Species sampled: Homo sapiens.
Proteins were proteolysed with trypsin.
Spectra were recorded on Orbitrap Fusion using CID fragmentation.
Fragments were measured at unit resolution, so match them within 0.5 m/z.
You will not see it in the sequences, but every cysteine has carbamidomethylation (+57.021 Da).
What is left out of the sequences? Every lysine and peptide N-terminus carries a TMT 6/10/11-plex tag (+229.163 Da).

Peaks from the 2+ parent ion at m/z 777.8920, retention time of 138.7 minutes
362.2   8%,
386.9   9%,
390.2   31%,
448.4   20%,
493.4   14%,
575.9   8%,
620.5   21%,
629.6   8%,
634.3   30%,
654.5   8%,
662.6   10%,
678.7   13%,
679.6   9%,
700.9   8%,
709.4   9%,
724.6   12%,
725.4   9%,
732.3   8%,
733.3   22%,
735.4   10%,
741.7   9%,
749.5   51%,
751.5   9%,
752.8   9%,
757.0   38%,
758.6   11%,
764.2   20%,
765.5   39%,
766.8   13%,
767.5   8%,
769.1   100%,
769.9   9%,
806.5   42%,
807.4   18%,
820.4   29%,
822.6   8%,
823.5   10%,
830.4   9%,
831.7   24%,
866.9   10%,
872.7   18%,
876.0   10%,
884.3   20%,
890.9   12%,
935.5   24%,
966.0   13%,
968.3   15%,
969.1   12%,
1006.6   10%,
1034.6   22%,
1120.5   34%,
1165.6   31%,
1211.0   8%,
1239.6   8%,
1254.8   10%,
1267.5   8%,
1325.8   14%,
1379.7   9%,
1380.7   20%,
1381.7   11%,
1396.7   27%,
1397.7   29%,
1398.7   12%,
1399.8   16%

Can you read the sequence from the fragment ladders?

Converting the precursor at m/z 777.8920 (2+) to neutral mass gives 1553.769 Da.

Reading from the C-terminal end, the y series starts at water plus a proton (19.018):
y? 735.4: +716.4 = an open gap
y? 806.5: +71.1 = A
y? 935.5: +129.0 = E
y? 1034.6: +99.1 = V
y? 1165.6: +131.0 = M
From the last y ion up to MH+: 389.2 = C(+57.02) with the terminal +229.16

b ladder (N-terminus first), start = proton (1.007):
b1 390.2: +389.2 = C(+57.02) with the terminal +229.16
b3 620.5: +230.3 = perhaps D + D, or E + T, or M + V (order unknown)
b4 749.5: +129.0 = E
b5 820.4: +70.9 = A
b6 1006.6: +186.2 = W
b7 1120.5: +113.9 = N
b8 1267.5: +147.0 = F
b9 1380.7: +113.2 = L/I
Gap from the last b ion to MH+ - H2O: 156.1 = R

The peptide in the match is CMVEAWNFLR, at 1553.769 Da by calculation. The mass differences alone cannot distinguish L from I.

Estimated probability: 0.99
Fragment matches: prec-H2O++ at 769.1 | b4 at 749.5 | y6 at 806.5 | b7 at 1120.5 | b1 at 390.2 | y9 at 1165.6 | b5 at 820.4 | y7 at 935.5 | y8 at 1034.6 | b3 at 620.5 | b9 at 1380.7 | y6 isotope at 807.4 | b9 isotope at 1381.7 | b6 at 1006.6 | y5 at 735.4 | a1 at 362.2 | b8 at 1267.5 | a8 at 1239.6